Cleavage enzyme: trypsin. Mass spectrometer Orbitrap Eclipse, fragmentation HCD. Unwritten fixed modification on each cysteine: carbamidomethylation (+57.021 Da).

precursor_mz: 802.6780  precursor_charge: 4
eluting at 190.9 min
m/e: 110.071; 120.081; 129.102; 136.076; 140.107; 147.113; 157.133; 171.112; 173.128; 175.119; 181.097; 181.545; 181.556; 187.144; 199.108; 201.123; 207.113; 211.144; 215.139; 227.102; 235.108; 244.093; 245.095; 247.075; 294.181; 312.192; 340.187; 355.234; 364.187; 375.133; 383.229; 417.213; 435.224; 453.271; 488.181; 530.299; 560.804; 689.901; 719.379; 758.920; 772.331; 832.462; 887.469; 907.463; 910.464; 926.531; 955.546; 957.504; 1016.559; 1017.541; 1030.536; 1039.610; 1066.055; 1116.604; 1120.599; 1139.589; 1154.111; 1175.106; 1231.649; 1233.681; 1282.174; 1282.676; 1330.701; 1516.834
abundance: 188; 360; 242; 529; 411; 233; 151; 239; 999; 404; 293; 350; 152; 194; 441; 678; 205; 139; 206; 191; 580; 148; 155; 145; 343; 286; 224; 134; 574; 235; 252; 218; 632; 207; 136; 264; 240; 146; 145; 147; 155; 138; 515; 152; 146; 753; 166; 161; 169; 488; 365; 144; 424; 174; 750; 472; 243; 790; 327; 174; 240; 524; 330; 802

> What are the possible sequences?
TVYALPTIAFAFVCHPSVLPIYSELKDR
Estimated confidence: high
Alternative assignments: none close

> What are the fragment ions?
{"110.071": "imm. H", "120.081": "imm. F", "136.076": "imm. Y", "171.112": "internal PT-CO", "173.128": "a2", "175.119": "y1", "181.097": "internal PT-H2O", "187.144": "internal TI-CO", "199.108": "internal PT", "201.123": "b2", "207.113": "internal YA-CO", "211.144": "internal LP", "215.139": "internal TI", "235.108": "internal YA", "294.181": "internal LPT-H2O", "312.192": "internal LPT", "364.187": "b3", "383.229": "internal ALPT", "417.213": "b4-H2O", "435.224": "b4", "530.299": "b5-H2O", "560.804": "y9++", "758.920": "y13++", "887.469": "y23+++", "907.463": "y15++", "910.464": "y7", "1030.536": "y17++", "1066.055": "y18++", "1120.599": "y9", "1139.589": "y19++", "1175.106": "y20++", "1231.649": "y21++", "1233.681": "y10", "1282.174": "y22++", "1282.676": "y22++ isotope", "1330.701": "y23++", "1516.834": "y13"}

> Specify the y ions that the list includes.
y1, y7, y9, y10, y13, y15, y17, y18, y19, y20, y21, y22 and y23.

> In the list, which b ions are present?
b2, b3 and b4.

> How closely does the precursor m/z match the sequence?
Theoretical m/z = 802.6782, thus error = -0.3 ppm.